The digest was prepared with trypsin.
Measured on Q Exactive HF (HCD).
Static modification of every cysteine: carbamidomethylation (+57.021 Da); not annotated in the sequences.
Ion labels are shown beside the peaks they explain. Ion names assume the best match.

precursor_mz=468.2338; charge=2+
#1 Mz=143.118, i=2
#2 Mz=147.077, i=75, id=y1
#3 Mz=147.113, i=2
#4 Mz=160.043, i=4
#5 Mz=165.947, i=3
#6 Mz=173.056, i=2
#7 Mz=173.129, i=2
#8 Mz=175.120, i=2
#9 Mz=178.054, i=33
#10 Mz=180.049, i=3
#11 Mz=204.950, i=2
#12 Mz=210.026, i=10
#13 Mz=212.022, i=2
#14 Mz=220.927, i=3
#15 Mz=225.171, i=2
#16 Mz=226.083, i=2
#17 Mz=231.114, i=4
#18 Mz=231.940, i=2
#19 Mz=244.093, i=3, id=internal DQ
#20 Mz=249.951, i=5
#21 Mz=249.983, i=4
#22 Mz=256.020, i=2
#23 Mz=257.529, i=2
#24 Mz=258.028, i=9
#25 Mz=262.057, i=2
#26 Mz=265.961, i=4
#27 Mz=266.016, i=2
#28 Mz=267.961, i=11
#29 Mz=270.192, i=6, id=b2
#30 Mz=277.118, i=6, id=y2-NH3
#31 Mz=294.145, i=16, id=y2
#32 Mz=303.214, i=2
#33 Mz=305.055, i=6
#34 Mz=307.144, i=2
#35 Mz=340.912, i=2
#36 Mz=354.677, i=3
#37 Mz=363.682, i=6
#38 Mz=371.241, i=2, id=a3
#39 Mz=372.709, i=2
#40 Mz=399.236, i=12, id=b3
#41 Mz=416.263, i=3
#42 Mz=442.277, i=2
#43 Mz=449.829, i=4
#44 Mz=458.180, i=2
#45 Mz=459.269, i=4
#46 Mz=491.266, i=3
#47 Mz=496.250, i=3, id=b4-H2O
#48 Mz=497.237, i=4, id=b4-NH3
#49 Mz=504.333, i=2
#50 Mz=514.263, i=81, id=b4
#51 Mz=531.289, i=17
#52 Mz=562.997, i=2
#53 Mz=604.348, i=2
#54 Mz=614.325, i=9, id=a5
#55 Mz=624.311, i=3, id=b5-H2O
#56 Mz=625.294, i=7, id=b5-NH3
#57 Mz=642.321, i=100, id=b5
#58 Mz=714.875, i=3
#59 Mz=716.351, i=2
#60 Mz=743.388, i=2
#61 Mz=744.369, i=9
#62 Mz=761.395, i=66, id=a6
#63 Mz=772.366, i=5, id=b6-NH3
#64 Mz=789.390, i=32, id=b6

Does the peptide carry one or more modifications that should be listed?
No reportable modification.

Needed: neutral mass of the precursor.
Applying (m/z − 1.00728) × 2 yields 934.453 Da.

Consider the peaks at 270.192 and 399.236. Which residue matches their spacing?
Gap of 129.044 observed, consistent with residue mass 129.043 for glutamate (E).

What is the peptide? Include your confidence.
RLEDQFQ
Chance of being right: 98%